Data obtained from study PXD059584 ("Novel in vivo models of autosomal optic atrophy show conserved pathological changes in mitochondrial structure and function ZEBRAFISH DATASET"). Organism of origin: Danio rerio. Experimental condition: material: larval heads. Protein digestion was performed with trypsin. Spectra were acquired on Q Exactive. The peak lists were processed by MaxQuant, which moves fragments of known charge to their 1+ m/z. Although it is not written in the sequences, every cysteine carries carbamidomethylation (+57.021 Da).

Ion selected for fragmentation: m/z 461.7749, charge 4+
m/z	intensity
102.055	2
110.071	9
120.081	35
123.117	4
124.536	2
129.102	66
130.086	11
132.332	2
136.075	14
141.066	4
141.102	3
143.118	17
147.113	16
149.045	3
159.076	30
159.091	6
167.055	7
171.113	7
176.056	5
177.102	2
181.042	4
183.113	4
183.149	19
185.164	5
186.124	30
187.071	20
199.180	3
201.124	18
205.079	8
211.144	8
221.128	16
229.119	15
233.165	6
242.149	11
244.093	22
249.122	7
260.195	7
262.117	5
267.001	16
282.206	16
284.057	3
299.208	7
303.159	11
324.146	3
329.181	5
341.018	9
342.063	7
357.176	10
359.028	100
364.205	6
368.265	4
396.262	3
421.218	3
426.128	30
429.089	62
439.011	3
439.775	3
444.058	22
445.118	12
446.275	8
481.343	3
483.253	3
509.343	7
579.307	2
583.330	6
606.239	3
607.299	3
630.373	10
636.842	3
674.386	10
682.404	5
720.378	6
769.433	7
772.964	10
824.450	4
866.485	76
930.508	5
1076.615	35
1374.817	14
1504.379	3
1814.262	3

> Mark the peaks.
y1+ +K at 147.113, y2+ +I at 260.195, y3+ +W at 446.275, y4+ +H at 583.330, y5+ +V at 682.404, y6+ +S at 769.433, y7+ +P at 866.485, y9+ +PI at 1076.615, y12+ +LGK at 1374.817, y14++ +GI at 772.964, b2+ +ID at 229.119, b4+ +AG at 357.176, y1-H2O+ at 129.102, y1-NH3+ at 130.086, a2+ at 201.124, a4+ at 329.181, internal AGI at 242.149, internal DAG at 244.093, internal LGK at 299.208, internal LGKP at 396.262, internal PSVH at 421.218, internal PSVHW at 607.299, internal PSVHWI at 720.378, imm H at 110.071, imm W at 159.091

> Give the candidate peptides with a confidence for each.
1. IDAGILGKPIPSVHWIK, 99%

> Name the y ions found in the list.
y1, y2, y3, y4, y5, y6, y7, y9, y12 and y14.

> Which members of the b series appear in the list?
b2 and b4.

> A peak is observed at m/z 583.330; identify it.
Ion y4+ is the peak at m/z 583.330: the last 4 residues (HWIK), charge 1+.